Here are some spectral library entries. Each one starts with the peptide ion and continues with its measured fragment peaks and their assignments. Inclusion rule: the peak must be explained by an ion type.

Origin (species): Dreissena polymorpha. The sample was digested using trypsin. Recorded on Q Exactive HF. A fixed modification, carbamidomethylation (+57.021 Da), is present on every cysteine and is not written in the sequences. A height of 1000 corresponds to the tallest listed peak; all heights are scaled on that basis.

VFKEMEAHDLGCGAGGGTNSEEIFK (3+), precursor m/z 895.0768
-----
219.150; I=780 "a2"
247.144; I=298 "b2"
276.170; I=424 "y2-18"
289.095; I=99 "internal CGA"
294.181; I=673 "y2"
346.118; I=133 "internal GCGA"
407.266; I=106 "y3"
504.283; I=325 "b4"
536.310; I=104 "y4"
544.248; I=147 "b9^2"
665.352; I=97 "y5"
752.380; I=296 "y6"
866.423; I=304 "y7"
967.476; I=128 "y8"
1024.492; I=332 "y9"
1081.514; I=500 "y10"
1138.534; I=1000 "y11"
1209.579; I=334 "y12"
1266.594; I=496 "y13"
1483.648; I=453 "y15"
-----
Match probability: 99%